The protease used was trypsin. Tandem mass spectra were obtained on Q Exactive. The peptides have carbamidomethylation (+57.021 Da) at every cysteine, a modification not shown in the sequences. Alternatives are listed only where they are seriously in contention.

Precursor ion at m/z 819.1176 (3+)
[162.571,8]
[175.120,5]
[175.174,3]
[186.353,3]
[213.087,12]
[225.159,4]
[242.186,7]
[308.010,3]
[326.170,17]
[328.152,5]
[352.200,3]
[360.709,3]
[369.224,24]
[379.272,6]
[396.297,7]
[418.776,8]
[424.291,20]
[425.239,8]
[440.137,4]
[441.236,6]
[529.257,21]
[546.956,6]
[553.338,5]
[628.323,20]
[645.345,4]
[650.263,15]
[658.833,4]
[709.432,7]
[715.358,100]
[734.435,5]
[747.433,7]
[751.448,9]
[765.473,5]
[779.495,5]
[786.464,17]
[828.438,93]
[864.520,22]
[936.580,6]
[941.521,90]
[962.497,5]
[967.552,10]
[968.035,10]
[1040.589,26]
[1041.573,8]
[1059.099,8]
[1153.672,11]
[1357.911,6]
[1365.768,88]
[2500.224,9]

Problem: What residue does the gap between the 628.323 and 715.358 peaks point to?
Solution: The match is serine (S): gap 87.035, residue mass 87.032.

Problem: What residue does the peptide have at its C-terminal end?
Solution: Arginine (R)

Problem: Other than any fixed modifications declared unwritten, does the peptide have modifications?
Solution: Modified: yes (phosphorylation on S3).

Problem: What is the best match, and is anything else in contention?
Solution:
1. KLS(ph)LPTELKPDLVLLSVCPPR 95%

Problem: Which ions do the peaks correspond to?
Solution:
y6 715.358
y7 828.438
y8 941.521
y12 1365.768
y9 1040.589
y3 369.224
b8-H3PO4 864.520
y4 529.257
b4-H3PO4 424.291
y5 628.323
parent-H3PO4+++ 786.464
int. PDL 326.170
int. PD 213.087
y10 1153.672
y17++ 967.552
b7-H3PO4 751.448
int. PDLV 425.239
b2 242.186
y13++ 747.433
int. LPTE 441.236
b8 962.497
y1 175.120
b14-H3PO4++ 765.473
int. PTE 328.152
b2-NH3 225.159
y3-NH3 352.200

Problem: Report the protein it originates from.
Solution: Syntaxin-binding protein 5-like (stxbp5a, A0A6P6RMT4, Carassius auratus), residues 734 to 754; number of other genes with the same peptide: 1.

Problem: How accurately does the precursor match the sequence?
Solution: theoretical_mz=819.1180; error=-0.5 ppm.